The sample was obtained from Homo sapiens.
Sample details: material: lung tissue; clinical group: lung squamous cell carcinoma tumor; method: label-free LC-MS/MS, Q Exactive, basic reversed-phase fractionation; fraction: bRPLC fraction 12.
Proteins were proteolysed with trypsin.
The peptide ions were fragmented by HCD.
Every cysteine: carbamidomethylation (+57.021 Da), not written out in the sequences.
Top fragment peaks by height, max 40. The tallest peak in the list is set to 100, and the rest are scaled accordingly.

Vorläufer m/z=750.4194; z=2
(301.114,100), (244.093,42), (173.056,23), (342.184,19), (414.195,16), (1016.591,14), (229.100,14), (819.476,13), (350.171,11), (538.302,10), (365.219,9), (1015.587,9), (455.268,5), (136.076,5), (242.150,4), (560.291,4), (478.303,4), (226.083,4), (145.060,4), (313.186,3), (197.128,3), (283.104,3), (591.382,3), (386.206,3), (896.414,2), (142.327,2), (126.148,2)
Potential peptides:
1. [+43.0058]-EAGLAPVPMIIFAK, very high
PTMs: carbamylation on the N-terminus
Formula: C70H114N16O18S
Precursor mass error: +1.6 ppm
Matched intensity: 88%
Bond coverage: 9 of 13
Species: Homo sapiens
Observed mass: 1498.824 Da
Residues whose order the peaks leave open: P6-V7, P8-M9, F12-K14
Annotation: 145.060 a(1), 173.056 b(1), 197.128 internal PV, 226.083 b(2)-H2O, 229.100 internal PM, 242.150 internal AGL, 244.093 b(2), 283.104 b(3)-H2O, 301.114 b(3), 313.186 internal AGLA, 342.184 internal PMI, 365.219 y(3), 386.206 a(4), 414.195 b(4), 455.268 internal PMII, 478.303 y(4), 538.302 internal PVPMI, 591.382 y(5), 819.476 y(7), 1015.587 y(9)